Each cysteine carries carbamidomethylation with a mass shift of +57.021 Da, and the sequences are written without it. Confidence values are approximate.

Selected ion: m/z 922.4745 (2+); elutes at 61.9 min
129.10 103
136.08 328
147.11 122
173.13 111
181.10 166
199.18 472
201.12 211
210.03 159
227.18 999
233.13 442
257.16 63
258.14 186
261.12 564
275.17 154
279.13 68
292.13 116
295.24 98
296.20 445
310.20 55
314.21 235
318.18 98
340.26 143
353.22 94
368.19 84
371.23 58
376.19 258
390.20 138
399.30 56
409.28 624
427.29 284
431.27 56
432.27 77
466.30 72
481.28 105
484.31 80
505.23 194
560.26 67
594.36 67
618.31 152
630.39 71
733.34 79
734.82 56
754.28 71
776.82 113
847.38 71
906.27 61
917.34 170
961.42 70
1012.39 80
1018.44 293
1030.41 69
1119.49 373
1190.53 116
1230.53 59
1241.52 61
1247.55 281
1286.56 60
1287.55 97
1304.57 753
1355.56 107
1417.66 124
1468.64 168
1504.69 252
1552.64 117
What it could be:
1. LLISLGGATGNNDLDDQK (99%)
Formula: C77H130N22O30 | Calculated mass: 1842.9323 Da | Cleavages seen: 16 of 17 | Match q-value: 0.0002 | Protein match: chitinase (PLOB_00035550, A0ABN8MWK7) | Protein positions: 102-119 | Observed mass: 1842.934 Da
Peaks accounted for: 147.11 y1, 275.17 y2, 390.20 y3, 505.23 y4, 618.31 y5, 733.34 y6, 847.38 y7, 961.42 y8, 1018.44 y9, 1119.49 y10, 1190.53 y11, 1247.55 y12, 1304.57 y13, 1417.66 y14, 1504.69 y15, 227.18 b2, 340.26 b3, 427.29 b4, 129.10 y1-H2O, 257.16 y2-H2O, 258.14 y2-NH3, 1230.53 y12-NH3, 1286.56 y13-H2O, 1287.55 y13-NH3, 409.28 b4-H2O, 199.18 a2, 399.30 a4, 173.13 internal IS-CO, 201.12 internal IS, 296.20 internal LIS-H2O, 314.21 internal LIS, 371.23 internal ISLG

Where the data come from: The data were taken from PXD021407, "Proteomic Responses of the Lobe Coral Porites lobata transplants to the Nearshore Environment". Sample from Porites lobata. Recorded for this sample: material: coral fragment; extract: host S9 post-mitochondrial protein fraction, tryptic digest. The sample was digested using trypsin. MS instrument: Q Exactive | fragmentation: HCD.